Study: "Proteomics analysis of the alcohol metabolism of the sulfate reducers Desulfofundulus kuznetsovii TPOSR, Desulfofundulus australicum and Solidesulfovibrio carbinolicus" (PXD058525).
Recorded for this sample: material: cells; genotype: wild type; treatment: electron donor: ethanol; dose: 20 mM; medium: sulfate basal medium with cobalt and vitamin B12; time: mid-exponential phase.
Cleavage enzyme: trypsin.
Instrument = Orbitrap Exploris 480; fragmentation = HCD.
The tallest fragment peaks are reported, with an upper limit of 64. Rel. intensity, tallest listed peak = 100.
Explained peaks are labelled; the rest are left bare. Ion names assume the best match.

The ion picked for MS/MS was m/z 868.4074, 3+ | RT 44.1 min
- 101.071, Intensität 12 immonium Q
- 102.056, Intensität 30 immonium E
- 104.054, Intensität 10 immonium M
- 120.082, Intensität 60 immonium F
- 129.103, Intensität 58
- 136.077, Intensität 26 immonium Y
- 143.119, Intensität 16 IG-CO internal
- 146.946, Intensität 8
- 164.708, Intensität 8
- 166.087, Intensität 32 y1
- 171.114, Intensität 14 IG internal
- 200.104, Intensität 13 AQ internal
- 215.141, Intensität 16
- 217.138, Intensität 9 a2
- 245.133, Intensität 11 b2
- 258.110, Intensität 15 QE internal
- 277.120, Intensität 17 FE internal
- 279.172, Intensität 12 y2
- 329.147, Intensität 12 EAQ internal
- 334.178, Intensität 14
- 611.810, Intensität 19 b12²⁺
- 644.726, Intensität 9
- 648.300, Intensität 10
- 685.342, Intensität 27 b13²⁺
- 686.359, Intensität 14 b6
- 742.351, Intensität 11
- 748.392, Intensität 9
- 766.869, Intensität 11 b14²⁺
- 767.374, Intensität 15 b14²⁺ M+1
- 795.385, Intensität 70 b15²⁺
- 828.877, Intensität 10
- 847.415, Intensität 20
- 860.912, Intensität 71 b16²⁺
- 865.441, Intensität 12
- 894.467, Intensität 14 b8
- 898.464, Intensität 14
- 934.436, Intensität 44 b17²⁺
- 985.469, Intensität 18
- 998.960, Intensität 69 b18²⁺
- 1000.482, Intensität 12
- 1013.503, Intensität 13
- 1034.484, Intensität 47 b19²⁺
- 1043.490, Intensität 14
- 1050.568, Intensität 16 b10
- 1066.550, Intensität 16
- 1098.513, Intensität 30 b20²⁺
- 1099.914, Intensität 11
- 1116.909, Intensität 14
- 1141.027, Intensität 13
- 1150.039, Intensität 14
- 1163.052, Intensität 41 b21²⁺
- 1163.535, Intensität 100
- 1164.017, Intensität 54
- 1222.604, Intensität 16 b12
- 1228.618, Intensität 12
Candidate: MIIGRDHAGVGDFYGMFEAQEIF (confidence 90%)
Calculated mass: 2602.1985 Da; Error: +0.7 ppm; Explained intensity: 62%; Cleavages seen: 15 of 22; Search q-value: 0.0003; Protein match: sulfate adenylyltransferase (sat, A0A4P6HMC6); Location: 303-325; Precursor neutral mass: 2602.200 Da; Termini: one end was not made by the enzyme; Order not fixed by the main ion series: M1-I2, I3-D6, H7-A8, G9-V10, G11-D12